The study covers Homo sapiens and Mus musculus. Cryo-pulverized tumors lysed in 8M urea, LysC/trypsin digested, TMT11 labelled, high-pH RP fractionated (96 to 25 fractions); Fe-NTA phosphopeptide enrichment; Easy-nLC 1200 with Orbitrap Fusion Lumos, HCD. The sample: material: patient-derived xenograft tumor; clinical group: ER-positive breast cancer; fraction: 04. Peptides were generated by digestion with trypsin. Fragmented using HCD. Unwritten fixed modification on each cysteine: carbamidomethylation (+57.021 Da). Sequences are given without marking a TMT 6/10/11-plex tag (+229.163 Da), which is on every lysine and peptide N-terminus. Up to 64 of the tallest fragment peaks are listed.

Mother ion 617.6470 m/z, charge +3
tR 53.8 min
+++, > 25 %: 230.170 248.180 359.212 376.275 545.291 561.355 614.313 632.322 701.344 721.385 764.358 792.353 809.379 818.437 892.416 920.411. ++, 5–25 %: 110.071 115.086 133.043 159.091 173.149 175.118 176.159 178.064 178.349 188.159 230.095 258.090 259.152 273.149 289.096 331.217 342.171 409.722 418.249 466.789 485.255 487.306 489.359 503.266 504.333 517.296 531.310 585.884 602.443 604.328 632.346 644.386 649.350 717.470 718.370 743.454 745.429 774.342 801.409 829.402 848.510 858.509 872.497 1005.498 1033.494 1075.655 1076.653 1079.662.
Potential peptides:
1. EWSCQLPCGQK (99%)
Modified residues: only the fixed ones; Elemental formula: C74[13C]8H129N19[15N]2O23S2; Precursor error: -1.6 ppm; Explained intensity: 67%; Bond coverage: 10 of 10; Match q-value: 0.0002; Protein: NF-X1-type zinc finger protein NFXL1 (NFXL1, Q6ZNB6); Residues: 305-315; Species: Homo sapiens; Precursor neutral mass: 1849.919 Da
Fragment matches: 133.043 immonium C(cam) | 159.091 immonium W | 230.095 int PC-CO | 230.170 intact tag | 258.090 int PC | 289.096 int CQ | 331.217 a1 | 359.212 b1 | 376.275 y1 | 409.722 y5++ | 487.306 y2-NH3 | 504.333 y2 | 517.296 a2 | 545.291 b2 | 561.355 y3 | 604.328 a3 | 614.313 b3-H2O | 632.322 b3 | 721.385 y4 | 764.358 a4 | 774.342 b4-H2O | 792.353 b4 | 801.409 y5-NH3 | 818.437 y5 | 892.416 a5 | 920.411 b5 | 1005.498 a6 | 1033.494 b6